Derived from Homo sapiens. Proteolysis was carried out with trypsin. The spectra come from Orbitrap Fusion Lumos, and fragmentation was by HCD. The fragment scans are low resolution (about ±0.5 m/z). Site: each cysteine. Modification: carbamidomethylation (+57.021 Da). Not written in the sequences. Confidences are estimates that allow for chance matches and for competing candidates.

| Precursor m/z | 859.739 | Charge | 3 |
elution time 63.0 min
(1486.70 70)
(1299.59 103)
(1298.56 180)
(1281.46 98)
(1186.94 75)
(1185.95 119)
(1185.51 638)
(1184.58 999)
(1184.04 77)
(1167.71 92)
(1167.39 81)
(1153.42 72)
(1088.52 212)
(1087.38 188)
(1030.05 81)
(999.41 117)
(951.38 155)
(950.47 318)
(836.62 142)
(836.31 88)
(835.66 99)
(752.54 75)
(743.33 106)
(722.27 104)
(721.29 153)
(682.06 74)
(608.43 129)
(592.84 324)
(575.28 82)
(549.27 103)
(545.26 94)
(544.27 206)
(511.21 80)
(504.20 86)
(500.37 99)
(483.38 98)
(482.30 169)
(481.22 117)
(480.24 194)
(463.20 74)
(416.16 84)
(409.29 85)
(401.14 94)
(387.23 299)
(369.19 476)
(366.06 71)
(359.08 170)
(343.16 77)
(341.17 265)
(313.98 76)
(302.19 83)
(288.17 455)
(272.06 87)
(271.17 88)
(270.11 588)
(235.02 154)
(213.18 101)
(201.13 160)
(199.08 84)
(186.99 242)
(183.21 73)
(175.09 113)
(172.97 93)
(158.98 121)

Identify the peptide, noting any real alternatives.
ADTVIIYDSDWNPHNDIQAFSR (confidence 99%)

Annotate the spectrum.
175.09 y1; 186.99 b2; 270.11 b3-H2O; 288.17 b3; 369.19 b4-H2O; 387.23 b4; 409.29 y3; 463.20 y4-NH3; 480.24 y4; 482.30 b5-H2O; 500.37 b5; 544.27 y9²⁺; 592.84 y10²⁺; 608.43 y5; 721.29 y6; 743.33 y12²⁺; 836.31 y7 or y21³⁺; 950.47 y8; 951.38 y8+i; 1087.38 y9; 1184.58 y10; 1185.51 y10+i; 1298.56 y11; 1299.59 y11+i